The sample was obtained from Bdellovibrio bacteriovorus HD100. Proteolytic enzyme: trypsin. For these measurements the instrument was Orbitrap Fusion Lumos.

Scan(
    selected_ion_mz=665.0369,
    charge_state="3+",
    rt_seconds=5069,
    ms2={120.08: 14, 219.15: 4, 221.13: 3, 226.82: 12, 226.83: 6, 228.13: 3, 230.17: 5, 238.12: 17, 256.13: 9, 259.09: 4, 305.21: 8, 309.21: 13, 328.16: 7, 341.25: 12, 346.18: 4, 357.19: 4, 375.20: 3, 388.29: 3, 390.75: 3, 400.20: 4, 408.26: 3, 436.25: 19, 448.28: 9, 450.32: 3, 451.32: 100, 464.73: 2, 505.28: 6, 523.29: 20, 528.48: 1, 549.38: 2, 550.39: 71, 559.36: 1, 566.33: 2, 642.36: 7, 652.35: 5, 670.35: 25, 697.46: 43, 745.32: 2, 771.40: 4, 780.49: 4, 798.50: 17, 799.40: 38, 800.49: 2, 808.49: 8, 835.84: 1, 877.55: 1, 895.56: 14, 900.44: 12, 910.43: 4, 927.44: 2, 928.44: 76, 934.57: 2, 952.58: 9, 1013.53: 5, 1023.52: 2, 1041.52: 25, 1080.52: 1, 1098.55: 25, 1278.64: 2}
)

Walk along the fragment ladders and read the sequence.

The precursor is at m/z 665.0369, its charge is 3+, and its neutral mass is 1992.089 Da.

With water plus a proton (19.018) as the starting point, the y ladder from the C-terminus reads:
y1 451.32: +432.30 = K(+304.21)
y2 550.39: +99.07 = V
y3 697.46: +147.07 = F
y4 798.50: +101.04 = T
y5 895.56: +97.06 = P
y6 952.58: +57.02 = G
From the last y ion to the intact peptide (MH+): 1040.52 = unidentified residues

Take a proton (1.007) as the start and read the b series from the N-terminus:
b1 436.25: +435.24 = M with the terminal +304.21
b2 523.29: +87.04 = S
b3 670.35: +147.06 = F
b4 799.40: +129.05 = E
b5 928.44: +129.04 = E
b6 1041.52: +113.08 = L/I
b7 1098.55: +57.03 = G

matched_peptide = [TMTpro]-MSFEELGPTFVK[TMTpro]; calculated_mass = 1992.089 Da. The steps do not tell L from I, so the letters chosen there are not shown by the ladders.

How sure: very high
Fragment ions:
y1+	451.32
y2+	550.39
y3+	697.46
y4+	798.50
y5+	895.56
y5++	448.28
y6+	952.58
b1+	436.25
b2+	523.29
b3+	670.35
b4+	799.40
b5+	928.44
b6+	1041.52
b7+	1098.55
y4-H2O+	780.49
y4-H2O++	390.75
y5-H2O+	877.55
y6-H2O+	934.57
b2-H2O+	505.28
b3-H2O+	652.35
b5-H2O+	910.43
b6-H2O+	1023.52
b9-H2O+	1278.64
a1+	408.26
a3+	642.36
a4+	771.40
a5+	900.44
a6+	1013.53
int GPT-H2O	238.12
int GPT	256.13
int EE	259.09
int PTF-H2O	328.16
int PTF	346.18
imm(F)	120.08
intact tag	305.21